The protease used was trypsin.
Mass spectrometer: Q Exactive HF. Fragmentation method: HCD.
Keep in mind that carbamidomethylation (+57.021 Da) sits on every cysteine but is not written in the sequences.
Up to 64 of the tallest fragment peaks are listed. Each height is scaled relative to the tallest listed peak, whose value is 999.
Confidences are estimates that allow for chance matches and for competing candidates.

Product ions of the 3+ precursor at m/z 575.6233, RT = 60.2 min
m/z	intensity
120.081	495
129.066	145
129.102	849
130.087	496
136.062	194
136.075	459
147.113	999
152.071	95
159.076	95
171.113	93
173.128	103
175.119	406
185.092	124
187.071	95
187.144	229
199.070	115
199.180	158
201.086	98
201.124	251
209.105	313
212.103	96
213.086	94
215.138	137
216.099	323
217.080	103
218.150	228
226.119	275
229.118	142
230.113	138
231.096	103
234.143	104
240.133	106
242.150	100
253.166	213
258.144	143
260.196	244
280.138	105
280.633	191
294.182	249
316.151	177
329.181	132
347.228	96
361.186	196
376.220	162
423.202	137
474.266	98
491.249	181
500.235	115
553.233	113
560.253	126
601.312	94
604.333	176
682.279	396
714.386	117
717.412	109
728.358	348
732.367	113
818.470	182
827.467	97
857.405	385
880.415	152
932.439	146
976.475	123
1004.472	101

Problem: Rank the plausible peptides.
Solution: AHAGSEEPQTLLDTQK
Conf.: 99%
Alternatives: none found

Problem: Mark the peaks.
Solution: 129.102 y1-H2O; 130.087 y1-NH3; 147.113 y1; 209.105 b2; 216.099 AGS internal; 258.144 y2-NH3; 280.138 b3; 376.220 y3; 491.249 y4; 553.233 b6; 604.333 y5; 682.279 b7; 717.412 y6; 818.470 y7